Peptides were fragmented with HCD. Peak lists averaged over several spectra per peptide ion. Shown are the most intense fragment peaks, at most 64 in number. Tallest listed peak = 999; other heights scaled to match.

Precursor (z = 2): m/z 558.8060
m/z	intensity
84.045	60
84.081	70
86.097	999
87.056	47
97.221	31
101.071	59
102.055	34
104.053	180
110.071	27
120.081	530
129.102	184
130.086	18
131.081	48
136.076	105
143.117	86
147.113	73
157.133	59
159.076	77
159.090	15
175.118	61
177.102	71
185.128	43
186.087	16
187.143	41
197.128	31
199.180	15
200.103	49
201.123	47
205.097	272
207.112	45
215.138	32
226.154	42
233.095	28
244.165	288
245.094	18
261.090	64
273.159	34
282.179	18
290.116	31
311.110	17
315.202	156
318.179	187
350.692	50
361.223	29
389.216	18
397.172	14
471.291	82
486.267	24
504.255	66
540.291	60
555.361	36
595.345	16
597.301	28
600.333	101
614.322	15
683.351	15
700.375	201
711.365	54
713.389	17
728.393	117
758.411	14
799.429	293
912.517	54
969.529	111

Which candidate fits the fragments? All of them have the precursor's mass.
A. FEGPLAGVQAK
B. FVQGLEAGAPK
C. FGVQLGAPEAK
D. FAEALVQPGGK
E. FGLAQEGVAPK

Final answer: E, FGLAQEGVAPK. Matched b and y ions by option: 2 for A, 4 for B, 4 for C, 3 for D and 12 for E.

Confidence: confident
Peak annotations:
84.05 E-18 immonium
84.08 K-17 immonium
86.10 L/I immonium
101.07 Q immonium
102.06 E immonium
120.08 F immonium
129.10 y1-18
130.09 y1-17
147.11 y1
157.13 internal LA-28
177.10 a2
185.13 internal LA
200.10 internal AQ
205.10 b2
226.15 y2-18
244.17 y2
315.20 y3
318.18 b3
361.22 a4
389.22 b4
471.29 y5
600.33 y6
711.37 y7-17
728.39 y7
799.43 y8
912.52 y9
969.53 y10